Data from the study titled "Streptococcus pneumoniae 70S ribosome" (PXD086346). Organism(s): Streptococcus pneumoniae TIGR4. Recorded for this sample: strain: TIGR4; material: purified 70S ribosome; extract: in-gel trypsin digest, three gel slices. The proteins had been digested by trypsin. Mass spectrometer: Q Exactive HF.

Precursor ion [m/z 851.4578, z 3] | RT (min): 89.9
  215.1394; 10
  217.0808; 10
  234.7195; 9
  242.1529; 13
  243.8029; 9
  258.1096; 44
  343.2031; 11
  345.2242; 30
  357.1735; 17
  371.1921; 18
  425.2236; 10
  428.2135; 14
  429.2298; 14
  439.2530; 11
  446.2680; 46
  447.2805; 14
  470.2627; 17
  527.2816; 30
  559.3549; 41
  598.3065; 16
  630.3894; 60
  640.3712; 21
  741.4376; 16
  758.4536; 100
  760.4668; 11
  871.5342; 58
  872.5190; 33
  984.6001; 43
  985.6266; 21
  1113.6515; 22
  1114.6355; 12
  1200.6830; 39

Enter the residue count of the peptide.
Number of residues: 26.

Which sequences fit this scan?
1. AGEIVGIAGIDGNGQSELIQAITGLR [99%]

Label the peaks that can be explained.
y7+ at 758.4536; y6+ at 630.3894; y8+ at 871.5342; y4+ at 446.2680; b3+ at 258.1096; y5+ at 559.3549; y11+ at 1200.6830; y3+ at 345.2242; b6+ at 527.2816; y10+ at 1113.6515; b7+ at 640.3712; b4+ at 371.1921; int(AGID) at 357.1735; b5+ at 470.2627; y7-NH3+ at 741.4376; int(IT) at 215.1394; int(SE) at 217.0808

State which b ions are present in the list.
b3, b4, b5, b6 and b7.

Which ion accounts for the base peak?
The peak at m/z 758.4536 is y7+: the last 7 residues (QAITGLR), charge 1+.

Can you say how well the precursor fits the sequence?
Compared with the calculated m/z (851.4608), the error amounts to -3.5 ppm.